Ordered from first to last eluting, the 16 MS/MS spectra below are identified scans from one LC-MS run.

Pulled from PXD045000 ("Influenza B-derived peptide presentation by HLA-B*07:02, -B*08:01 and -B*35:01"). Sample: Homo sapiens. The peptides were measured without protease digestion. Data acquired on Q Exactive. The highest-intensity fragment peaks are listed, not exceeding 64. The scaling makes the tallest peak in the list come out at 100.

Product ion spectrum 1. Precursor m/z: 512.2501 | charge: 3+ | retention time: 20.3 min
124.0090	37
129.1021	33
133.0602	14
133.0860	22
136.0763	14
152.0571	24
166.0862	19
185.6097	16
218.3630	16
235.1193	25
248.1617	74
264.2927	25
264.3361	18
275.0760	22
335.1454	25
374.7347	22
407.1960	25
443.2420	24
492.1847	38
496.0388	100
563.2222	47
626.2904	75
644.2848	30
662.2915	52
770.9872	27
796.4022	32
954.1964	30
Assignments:
129.1021 y1-H2O
248.1617 y2
335.1454 a3
492.1847 b4
563.2222 b5
626.2904 internal PGRAED
644.2848 b12^2
662.2915 b6
Candidate: (-17.03)-QNHEAVPGRAEDTK
Chance of being right: 0.90
Theoretical neutral mass: 1533.7172 Da; Cleavages seen: 4 of 13; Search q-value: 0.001; Species: Homo sapiens

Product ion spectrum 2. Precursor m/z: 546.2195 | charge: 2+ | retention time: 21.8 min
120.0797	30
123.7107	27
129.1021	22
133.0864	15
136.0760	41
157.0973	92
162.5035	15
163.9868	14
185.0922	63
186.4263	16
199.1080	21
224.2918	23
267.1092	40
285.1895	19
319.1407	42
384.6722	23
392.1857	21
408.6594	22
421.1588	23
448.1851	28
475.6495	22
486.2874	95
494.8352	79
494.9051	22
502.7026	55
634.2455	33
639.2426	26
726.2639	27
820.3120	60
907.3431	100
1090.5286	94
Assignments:
136.0760 immonium Y
157.0973 a2
185.0922 b2
267.1092 internal EH
319.1407 y2
448.1851 y3
502.7026 y9^2
634.2455 y5
820.3120 y7
907.3431 y8
Candidate: SPSGEADEHY
Chance of being right: 0.99
Theoretical neutral mass: 1090.4203 Da; Cleavages seen: 6 of 9; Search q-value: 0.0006; Species: Homo sapiens

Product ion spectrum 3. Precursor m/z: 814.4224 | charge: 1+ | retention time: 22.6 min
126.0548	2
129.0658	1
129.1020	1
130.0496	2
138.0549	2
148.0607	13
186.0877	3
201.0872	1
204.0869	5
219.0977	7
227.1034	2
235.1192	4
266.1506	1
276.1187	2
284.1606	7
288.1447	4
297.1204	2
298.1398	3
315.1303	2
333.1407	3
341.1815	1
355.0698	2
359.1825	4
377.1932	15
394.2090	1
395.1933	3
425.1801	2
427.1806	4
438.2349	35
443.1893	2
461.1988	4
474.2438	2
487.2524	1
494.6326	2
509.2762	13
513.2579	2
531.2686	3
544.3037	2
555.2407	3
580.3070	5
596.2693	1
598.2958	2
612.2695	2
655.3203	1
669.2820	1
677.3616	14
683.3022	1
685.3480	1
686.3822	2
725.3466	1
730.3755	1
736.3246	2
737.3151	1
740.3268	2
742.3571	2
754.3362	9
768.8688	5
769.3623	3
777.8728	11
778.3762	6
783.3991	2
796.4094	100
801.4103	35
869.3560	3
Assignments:
235.1192 internal PH
266.1506 y3-H2O
284.1606 y3
341.1815 y4
359.1825 b4-H2O
377.1932 b4
438.2349 y5
474.2438 b5
509.2762 y6
513.2579 b6-H2O
531.2686 b6
796.4094 prec-H2O
Candidate: APHAPGPPA
Chance of being right: 0.99
Theoretical neutral mass: 813.4133 Da; Cleavages seen: 4 of 8; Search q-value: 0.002; Species: Homo sapiens

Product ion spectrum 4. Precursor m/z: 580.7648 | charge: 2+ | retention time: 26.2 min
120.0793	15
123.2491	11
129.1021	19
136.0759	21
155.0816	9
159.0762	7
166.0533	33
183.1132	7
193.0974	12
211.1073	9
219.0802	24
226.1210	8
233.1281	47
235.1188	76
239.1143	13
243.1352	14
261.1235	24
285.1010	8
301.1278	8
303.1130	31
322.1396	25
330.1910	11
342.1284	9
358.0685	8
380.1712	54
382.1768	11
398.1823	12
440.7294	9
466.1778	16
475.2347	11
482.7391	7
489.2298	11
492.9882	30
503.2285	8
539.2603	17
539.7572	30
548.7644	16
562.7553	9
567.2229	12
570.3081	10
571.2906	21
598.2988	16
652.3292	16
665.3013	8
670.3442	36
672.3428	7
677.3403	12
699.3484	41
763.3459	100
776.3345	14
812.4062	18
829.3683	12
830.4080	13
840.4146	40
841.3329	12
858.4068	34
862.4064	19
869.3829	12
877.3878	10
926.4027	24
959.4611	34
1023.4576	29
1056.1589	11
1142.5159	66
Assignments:
136.0759 immonium Y
166.0533 y1
233.1281 internal PY-CO
235.1188 b2
239.1143 b4-H2O^2
261.1235 internal PY
285.1010 y2-H2O
301.1278 internal YH
303.1130 y2
380.1712 b3-H2O
382.1768 y6^2
398.1823 b3
466.1778 y3
489.2298 b8-H2O^2
503.2285 y8-H2O^2
548.7644 prec-CH4SO^2
567.2229 y4
598.2988 internal PVTYH
677.3403 b6-H2O
699.3484 y6-CH4SO
763.3459 y6
840.4146 b7-H2O
858.4068 b7
862.4064 y7-CH4SO
926.4027 y7
959.4611 y8-CH4SO
1023.4576 y8
Candidate: HPYPVTYHM(+15.99)
Chance of being right: 0.99
Theoretical neutral mass: 1159.5121 Da; Cleavages seen: 7 of 8; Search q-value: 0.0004; Species: Homo sapiens

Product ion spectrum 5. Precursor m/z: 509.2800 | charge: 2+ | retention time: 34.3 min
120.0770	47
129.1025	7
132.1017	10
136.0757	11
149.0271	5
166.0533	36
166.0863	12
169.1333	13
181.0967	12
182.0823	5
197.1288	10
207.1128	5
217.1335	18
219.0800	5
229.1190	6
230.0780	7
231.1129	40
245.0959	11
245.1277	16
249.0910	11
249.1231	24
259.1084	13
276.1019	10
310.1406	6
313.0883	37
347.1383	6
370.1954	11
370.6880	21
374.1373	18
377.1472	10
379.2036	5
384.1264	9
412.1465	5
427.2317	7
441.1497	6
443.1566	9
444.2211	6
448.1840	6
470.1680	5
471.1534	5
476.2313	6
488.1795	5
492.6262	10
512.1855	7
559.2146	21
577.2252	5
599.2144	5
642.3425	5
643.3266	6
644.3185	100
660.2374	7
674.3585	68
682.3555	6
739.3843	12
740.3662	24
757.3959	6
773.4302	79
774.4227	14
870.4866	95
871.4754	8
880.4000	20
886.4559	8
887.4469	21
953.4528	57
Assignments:
132.1017 y1
217.1335 a2
229.1190 y2-NH3
245.1277 b2
427.2317 y8-NH3^2
674.3585 y6
773.4302 y7
870.4866 y8
886.4559 b8
Candidate: FPVSRNANL
Chance of being right: 0.99
Theoretical neutral mass: 1016.5403 Da; Cleavages seen: 4 of 8; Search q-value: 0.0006; Species: Homo sapiens

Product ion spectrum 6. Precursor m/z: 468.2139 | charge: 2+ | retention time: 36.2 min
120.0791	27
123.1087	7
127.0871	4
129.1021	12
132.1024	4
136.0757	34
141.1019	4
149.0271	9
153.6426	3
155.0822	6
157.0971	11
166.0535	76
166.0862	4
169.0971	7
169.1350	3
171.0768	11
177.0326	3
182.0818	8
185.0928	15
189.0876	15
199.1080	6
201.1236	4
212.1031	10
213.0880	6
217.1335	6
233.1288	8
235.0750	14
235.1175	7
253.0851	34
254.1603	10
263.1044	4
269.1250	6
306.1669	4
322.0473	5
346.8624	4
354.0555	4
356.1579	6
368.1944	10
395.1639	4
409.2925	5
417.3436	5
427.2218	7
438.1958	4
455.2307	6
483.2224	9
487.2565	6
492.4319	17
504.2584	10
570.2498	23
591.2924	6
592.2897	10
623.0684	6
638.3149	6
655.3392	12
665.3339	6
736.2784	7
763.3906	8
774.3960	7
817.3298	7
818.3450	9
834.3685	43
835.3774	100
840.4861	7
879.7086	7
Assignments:
157.0971 a2
166.0535 y1
185.0928 b2
189.0876 y2-CH4SO
235.0750 y2-H2O
253.0851 y2
269.1250 internal PNG
356.1579 b4
368.1944 internal PNGV
438.1958 b5-NH3
455.2307 b5
483.2224 internal PNGVD
570.2498 b6
665.3339 b7-H2O
Candidate: SPNGVDLSM(+15.99)
Chance of being right: 0.99
Theoretical neutral mass: 934.4066 Da; Cleavages seen: 6 of 8; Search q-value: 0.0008; Species: Homo sapiens

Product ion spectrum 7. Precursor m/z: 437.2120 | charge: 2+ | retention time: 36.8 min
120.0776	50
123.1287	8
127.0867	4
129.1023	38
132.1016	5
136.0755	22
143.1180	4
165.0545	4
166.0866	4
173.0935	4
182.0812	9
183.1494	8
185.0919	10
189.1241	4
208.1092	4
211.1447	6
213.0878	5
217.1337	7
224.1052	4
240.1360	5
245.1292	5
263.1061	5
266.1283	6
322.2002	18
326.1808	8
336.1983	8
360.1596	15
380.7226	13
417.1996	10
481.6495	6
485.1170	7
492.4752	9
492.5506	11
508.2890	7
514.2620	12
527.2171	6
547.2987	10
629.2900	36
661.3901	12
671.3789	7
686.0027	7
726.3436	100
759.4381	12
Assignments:
132.1016 y1
189.1241 y2
217.1337 a2
245.1292 b2
326.1808 y3
360.1596 b3
514.2620 y5
629.2900 y6
726.3436 y7
Candidate: FPDTSHGL
Chance of being right: 0.99
Theoretical neutral mass: 872.4028 Da; Cleavages seen: 6 of 7; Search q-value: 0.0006; Species: Homo sapiens

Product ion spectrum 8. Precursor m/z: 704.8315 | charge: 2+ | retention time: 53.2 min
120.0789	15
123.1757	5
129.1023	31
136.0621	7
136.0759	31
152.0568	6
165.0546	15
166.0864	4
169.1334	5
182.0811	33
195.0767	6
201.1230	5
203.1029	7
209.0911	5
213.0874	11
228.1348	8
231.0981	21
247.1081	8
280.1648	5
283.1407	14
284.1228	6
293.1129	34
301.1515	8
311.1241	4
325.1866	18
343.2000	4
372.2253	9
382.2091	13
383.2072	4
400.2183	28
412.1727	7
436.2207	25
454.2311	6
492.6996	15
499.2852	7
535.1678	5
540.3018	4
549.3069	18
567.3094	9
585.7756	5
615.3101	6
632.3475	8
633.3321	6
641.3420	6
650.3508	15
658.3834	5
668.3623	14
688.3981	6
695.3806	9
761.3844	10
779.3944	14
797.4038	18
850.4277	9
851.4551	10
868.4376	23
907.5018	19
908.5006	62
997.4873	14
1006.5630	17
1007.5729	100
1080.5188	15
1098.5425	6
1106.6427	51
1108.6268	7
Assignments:
136.0759 immonium Y
182.0811 y1
209.0911 b2-H2O
293.1129 y2-H2O
311.1241 y2
325.1866 internal PVQ
343.2000 internal QLT
412.1727 y3
436.2207 b4-H2O
454.2311 b4
549.3069 b5-H2O
567.3094 b5
650.3508 b6-H2O
668.3623 b6
779.3944 b7-H2O
797.4038 b7
850.4277 b8-H2O
868.4376 b8
997.4873 b9
1080.5188 b10-H2O
1098.5425 b10
Candidate: EPVQLTEAETEY
Chance of being right: 0.99
Theoretical neutral mass: 1407.6406 Da; Cleavages seen: 8 of 11; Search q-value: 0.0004; Species: Homo sapiens

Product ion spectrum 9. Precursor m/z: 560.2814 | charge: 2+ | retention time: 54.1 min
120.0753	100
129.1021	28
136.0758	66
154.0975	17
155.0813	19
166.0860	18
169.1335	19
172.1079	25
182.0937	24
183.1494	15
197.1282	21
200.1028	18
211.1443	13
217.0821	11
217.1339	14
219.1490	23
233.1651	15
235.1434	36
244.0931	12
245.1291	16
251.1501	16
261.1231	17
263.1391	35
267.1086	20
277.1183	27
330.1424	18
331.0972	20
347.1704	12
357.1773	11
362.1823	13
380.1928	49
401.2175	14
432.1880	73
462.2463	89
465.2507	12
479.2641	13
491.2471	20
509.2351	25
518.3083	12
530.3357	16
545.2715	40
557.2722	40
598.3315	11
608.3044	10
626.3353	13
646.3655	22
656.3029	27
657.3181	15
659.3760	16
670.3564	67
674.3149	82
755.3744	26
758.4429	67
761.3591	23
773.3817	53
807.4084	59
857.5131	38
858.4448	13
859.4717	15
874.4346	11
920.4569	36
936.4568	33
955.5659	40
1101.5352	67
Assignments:
166.0860 y1
172.1079 a2
182.0937 b2-H2O
200.1028 b2
277.1183 y2-H2O
330.1424 b3-NH3
347.1704 b3
362.1823 internal ELH-H2O
380.1928 internal ELH
432.1880 y3
479.2641 internal VELH
509.2351 internal ELHE
545.2715 y4
557.2722 b5-H2O
656.3029 y5-H2O
670.3564 b6-H2O
674.3149 y5
755.3744 y6-H2O
773.3817 y6
807.4084 b7-H2O
920.4569 y7
936.4568 b8-H2O
Candidate: QAFVELHEF
Chance of being right: 0.99
Theoretical neutral mass: 1118.5397 Da; Cleavages seen: 6 of 8; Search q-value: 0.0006; Species: Homo sapiens

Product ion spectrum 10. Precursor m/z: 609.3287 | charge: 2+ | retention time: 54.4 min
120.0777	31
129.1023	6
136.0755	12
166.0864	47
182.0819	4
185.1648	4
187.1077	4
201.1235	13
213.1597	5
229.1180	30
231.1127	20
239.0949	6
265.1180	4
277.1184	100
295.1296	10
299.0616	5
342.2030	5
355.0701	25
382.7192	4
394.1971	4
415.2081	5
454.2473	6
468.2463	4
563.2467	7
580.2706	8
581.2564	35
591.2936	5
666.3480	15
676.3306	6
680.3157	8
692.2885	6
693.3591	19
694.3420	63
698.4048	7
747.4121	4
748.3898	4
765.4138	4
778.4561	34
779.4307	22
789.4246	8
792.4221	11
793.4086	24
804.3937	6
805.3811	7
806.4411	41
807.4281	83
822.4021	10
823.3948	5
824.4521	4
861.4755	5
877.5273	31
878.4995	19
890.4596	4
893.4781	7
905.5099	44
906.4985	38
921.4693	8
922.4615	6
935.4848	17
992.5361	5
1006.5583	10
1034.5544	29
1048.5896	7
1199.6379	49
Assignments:
166.0864 y1
185.1648 internal IV-CO
201.1235 internal DI-CO
213.1597 internal IV
229.1180 internal DI
277.1184 y2-H2O
295.1296 y2
342.2030 internal DII
394.1971 y3
580.2706 b5-H2O
581.2564 b5-NH3
693.3591 b6-H2O
694.3420 b6-NH3
806.4411 b7-H2O
807.4281 b7-NH3
824.4521 b7
905.5099 b8-H2O
906.4985 b8-NH3
992.5361 y8
1034.5544 b9-H2O
Candidate: QPEKDIIVEF
Chance of being right: 0.90
Theoretical neutral mass: 1216.6340 Da; Cleavages seen: 4 of 9; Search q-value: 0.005; Species: Homo sapiens

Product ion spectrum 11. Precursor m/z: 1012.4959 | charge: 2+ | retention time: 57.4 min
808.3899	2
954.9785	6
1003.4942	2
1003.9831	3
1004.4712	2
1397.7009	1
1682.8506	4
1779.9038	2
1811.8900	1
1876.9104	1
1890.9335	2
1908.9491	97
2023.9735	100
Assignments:
808.3899 y7
954.9785 y16^2
1003.4942 prec-H2O^2
1003.9831 prec-NH3^2
1397.7009 y12
1682.8506 y14
1811.8900 y15
1876.9104 b16
1890.9335 y16-H2O
1908.9491 y16
2023.9735 prec
Candidate: DPEREVTFLEASRFAQE
Chance of being right: 0.90
Theoretical neutral mass: 2022.9647 Da; Cleavages seen: 6 of 16; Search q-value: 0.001; Species: Homo sapiens

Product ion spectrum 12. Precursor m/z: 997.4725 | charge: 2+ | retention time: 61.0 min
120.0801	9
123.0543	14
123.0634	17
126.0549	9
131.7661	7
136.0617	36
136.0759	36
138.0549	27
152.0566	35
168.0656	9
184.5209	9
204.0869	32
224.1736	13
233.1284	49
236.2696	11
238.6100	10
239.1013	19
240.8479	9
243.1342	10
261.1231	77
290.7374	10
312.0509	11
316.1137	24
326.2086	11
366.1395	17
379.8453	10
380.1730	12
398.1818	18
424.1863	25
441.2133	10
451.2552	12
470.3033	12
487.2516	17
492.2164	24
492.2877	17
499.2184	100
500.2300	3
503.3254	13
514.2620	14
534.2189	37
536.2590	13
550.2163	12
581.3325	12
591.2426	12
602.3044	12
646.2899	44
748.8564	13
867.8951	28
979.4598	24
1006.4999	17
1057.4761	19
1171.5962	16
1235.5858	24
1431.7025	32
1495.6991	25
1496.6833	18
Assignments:
120.0801 immonium F
136.0759 immonium Y
233.1284 a2
239.1013 y2
261.1231 b2
380.1730 b3-H2O
398.1818 b3
424.1863 internal PYY
499.2184 y4
646.2899 y5
1057.4761 b9
1431.7025 b12-CH4SO
1495.6991 b12
Candidate: YPHNGM(+15.99)IDLKYFPYYG
Chance of being right: 0.90
Theoretical neutral mass: 1992.9080 Da; Cleavages seen: 6 of 15; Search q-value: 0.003; Species: Homo sapiens

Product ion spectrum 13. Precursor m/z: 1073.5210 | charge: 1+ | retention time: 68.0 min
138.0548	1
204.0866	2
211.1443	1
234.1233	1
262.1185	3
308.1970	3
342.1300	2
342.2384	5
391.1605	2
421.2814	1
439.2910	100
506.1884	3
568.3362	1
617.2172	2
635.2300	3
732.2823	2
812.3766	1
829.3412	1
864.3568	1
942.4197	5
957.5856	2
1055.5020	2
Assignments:
211.1443 internal PL
234.1233 a2
262.1185 b2
308.1970 internal PPL
342.1300 internal DEP
342.2384 y3
391.1605 b3
421.2814 y4-H2O
439.2910 y4
506.1884 b4
568.3362 y5
617.2172 b5-H2O
635.2300 b5
732.2823 b6
829.3412 b7
942.4197 b8
1055.5020 prec-H2O
Candidate: NFEDEPPLL
Chance of being right: 0.99
Theoretical neutral mass: 1072.5077 Da; Cleavages seen: 7 of 8; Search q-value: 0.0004; Species: Homo sapiens

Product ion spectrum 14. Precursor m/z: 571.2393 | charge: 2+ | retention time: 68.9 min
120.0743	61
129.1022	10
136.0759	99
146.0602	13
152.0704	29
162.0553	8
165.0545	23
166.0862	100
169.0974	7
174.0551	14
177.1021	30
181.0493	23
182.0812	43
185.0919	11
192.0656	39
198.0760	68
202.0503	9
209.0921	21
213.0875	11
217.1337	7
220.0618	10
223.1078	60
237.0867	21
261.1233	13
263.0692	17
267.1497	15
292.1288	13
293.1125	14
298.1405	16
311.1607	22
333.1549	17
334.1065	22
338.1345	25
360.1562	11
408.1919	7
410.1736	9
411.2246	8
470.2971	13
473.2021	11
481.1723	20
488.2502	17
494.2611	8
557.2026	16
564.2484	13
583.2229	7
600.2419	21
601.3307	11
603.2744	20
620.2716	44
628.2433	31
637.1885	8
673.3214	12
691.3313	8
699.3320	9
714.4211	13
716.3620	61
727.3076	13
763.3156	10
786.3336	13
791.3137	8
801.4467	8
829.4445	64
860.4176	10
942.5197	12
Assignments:
136.0759 immonium Y
166.0862 y1
223.1078 y2
267.1497 a2
333.1549 y3-H2O
334.1065 internal DM(+15.99)A
410.1736 b3
481.1723 internal FDM(+15.99)A
557.2026 b4
564.2484 b5-CH4SO
628.2433 b5
727.3076 b6-CH4SO
763.3156 a6
791.3137 b6
Candidate: FFDM(+15.99)AYQGF
Chance of being right: 0.99
Theoretical neutral mass: 1140.4586 Da; Cleavages seen: 6 of 8; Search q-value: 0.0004; Species: Homo sapiens

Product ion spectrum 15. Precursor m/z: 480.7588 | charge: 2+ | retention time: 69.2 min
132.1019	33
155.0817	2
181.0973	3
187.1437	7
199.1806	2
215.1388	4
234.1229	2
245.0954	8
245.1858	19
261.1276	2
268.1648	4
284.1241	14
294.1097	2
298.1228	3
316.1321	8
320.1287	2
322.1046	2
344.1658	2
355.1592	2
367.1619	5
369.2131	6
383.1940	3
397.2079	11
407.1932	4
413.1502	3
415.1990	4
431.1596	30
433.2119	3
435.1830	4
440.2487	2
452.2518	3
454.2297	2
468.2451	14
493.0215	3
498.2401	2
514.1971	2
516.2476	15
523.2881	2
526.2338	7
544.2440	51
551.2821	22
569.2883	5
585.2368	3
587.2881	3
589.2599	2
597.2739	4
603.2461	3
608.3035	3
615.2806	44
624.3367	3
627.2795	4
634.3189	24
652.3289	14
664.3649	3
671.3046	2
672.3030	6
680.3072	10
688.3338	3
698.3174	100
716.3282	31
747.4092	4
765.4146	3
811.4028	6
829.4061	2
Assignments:
132.1019 y1
181.0973 b2-CH4SO
187.1437 internal TL-CO
215.1388 internal TL
245.0954 b2
245.1858 y2
284.1241 internal PAD
298.1228 b3-H2O
316.1321 b3
367.1619 b4-CH4SO
397.2079 internal PADI
413.1502 b4-H2O
431.1596 b4
468.2451 internal PADIA
516.2476 a5
526.2338 b5-H2O
544.2440 b5
551.2821 b6-CH4SO
587.2881 a6
597.2739 b6-H2O
615.2806 b6
652.3289 b7-CH4SO
688.3338 a7
698.3174 b7-H2O
716.3282 b7
765.4146 b8-CH4SO
811.4028 b8-H2O
829.4061 b8
Candidate: M(+15.99)PADIATLL
Chance of being right: 0.99
Theoretical neutral mass: 959.4998 Da; Cleavages seen: 7 of 8; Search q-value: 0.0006; Species: Homo sapiens

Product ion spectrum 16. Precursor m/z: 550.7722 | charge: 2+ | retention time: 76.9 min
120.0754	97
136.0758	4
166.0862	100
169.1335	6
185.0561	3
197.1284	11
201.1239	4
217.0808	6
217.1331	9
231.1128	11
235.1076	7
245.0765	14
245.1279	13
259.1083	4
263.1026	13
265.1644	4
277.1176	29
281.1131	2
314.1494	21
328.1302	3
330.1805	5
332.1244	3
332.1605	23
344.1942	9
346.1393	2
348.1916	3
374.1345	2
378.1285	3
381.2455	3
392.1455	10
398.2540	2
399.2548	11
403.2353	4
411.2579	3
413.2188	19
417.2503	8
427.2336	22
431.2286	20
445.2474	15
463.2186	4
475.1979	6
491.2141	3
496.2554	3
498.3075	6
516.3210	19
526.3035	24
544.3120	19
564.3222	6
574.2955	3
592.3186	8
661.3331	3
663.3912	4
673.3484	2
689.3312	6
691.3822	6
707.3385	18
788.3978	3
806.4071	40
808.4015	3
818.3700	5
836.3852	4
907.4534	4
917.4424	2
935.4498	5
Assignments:
166.0862 y1
169.1335 a2
197.1284 b2
201.1239 internal SI
217.0808 internal DE-CO
217.1331 internal PF-CO
235.1076 internal FS
245.0765 internal DE
245.1279 internal PF
263.1026 internal FD
277.1176 y2-H2O
314.1494 internal PFS-H2O
330.1805 internal FSI-H2O
332.1605 internal PFS
344.1942 b3
348.1916 internal FSI
392.1455 y3-H2O
403.2353 a4
413.2188 b4-H2O
431.2286 b4
445.2474 internal PFSI
463.2186 internal SIFD
516.3210 a5
526.3035 b5-H2O
544.3120 b5
691.3822 b6
707.3385 internal PFSIFD
788.3978 b7-H2O
806.4071 b7
907.4534 a8
917.4424 b8-H2O
935.4498 b8
Candidate: VPFSIFDEF
Chance of being right: 0.95
Theoretical neutral mass: 1099.5226 Da; Cleavages seen: 7 of 8; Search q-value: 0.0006; Species: Homo sapiens